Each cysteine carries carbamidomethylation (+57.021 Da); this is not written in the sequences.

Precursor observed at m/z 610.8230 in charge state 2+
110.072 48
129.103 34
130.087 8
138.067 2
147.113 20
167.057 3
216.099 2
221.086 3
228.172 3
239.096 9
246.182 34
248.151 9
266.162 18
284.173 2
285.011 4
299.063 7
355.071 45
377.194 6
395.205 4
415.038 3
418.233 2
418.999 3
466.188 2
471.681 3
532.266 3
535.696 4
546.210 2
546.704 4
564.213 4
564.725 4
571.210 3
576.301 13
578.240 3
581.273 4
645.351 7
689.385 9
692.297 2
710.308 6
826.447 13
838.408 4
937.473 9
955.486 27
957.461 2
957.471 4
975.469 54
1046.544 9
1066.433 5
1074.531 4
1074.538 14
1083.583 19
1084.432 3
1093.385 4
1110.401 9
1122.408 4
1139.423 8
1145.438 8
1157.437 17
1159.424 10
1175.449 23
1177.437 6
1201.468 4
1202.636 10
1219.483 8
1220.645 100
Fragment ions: immonium H = 110.072, y1-H2O = 129.103, y1-NH3 = 130.087, y1 = 147.113, int GTG = 216.099, y2-H2O = 228.172, y2 = 246.182, b2-H2O = 248.151, b2 = 266.162, b3-H2O = 377.194, b3 = 395.205, y4 = 418.233, b4 = 532.266, y6 = 576.301, b5 = 645.351, y7 = 689.385, y8 = 826.447, y9-H2O = 937.473, y9 = 955.486, b9-H2O = 957.461, b9 = 975.469, a10 = 1046.544, b10 = 1074.531, y10 = 1083.583, parent = 1220.645
Assignment: HKEHLGTGDVK (99%)
Modified residues: none; Error: +0.4 ppm; Bonds covered: 8 of 10; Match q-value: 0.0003; Neutral mass: 1219.631 Da

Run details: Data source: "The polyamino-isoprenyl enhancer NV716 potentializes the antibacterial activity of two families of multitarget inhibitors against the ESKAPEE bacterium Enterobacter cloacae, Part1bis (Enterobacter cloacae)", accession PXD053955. Sample: Enterobacter cloacae. Sample conditions: strain: ATCC 23355; material: cell lysate; extract: streptavidin enrichment of click-labelled proteins. Cleaved with trypsin. The experiment used Q Exactive Plus as its mass spectrometer. Charge deconvolution was applied to those fragments whose charge was readable.